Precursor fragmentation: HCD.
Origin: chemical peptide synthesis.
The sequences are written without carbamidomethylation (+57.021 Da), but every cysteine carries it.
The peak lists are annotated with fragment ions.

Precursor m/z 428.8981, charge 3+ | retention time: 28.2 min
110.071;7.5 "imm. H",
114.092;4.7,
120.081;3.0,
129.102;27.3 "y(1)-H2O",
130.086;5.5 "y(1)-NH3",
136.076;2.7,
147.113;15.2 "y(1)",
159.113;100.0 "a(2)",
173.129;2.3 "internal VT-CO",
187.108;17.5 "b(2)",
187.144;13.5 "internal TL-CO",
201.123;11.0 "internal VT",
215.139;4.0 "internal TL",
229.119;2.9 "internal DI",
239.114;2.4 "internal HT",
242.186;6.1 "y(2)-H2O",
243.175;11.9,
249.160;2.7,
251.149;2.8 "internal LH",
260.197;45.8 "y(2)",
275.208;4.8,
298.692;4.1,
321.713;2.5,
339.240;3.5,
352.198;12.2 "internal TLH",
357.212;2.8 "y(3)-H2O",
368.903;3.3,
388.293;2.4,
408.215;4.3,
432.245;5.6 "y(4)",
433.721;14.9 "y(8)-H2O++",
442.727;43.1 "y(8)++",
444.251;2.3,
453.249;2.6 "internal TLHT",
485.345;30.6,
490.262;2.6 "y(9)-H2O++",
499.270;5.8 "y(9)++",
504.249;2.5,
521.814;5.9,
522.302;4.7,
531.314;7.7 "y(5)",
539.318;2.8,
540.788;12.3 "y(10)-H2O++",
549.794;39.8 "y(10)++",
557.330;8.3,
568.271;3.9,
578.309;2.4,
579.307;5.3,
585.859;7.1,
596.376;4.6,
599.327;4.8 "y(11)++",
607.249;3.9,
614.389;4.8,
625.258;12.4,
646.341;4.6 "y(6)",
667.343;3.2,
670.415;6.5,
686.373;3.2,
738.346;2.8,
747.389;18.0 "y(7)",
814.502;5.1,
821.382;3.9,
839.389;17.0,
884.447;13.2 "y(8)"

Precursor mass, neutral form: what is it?
Neutral mass = 3 × (m/z − 1.00728) = 1283.672 Da.

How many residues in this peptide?
Its length is 12 residues.

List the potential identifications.
SVTLHTDVGDIK
Match confidence: 99%
Next best: none in contention

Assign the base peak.
Identity of m/z 159.113: a(2) - the first 2 residues (SV), charge 1+, minus CO.